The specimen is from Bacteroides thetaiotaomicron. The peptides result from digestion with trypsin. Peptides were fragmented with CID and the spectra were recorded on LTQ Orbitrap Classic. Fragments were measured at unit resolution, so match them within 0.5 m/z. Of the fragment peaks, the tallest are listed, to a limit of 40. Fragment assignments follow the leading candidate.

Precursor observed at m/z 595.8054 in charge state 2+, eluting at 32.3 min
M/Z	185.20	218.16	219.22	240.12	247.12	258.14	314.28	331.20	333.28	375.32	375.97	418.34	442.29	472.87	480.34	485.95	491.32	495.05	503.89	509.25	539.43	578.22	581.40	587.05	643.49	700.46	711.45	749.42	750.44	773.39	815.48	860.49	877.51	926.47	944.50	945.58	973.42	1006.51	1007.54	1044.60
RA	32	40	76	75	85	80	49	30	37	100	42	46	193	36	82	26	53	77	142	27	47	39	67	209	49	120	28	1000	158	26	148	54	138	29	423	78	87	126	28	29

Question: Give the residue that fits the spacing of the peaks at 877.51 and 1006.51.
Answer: The peaks are 129.00 apart, matching glutamate (E) with residue mass 129.04.

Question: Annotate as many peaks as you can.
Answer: y2 at 218.16 | y3 at 333.28 | y4 at 480.34 | y5 at 581.40 | y7 at 749.42 | y7++ at 375.32 | y8 at 877.51 | y9 at 1006.51 | y9++ at 503.89 | b2 at 185.20 | b3 at 314.28 | b4 at 442.29 | b7 at 711.45 | b9 at 973.42 | b10 at 1044.60 | y8-NH3 at 860.49 | parent-H2O++ at 587.05 | y7 isotope at 750.44 | y9 isotope at 1007.54

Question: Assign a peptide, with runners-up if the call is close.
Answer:
* LAEQPATFDAK, 99%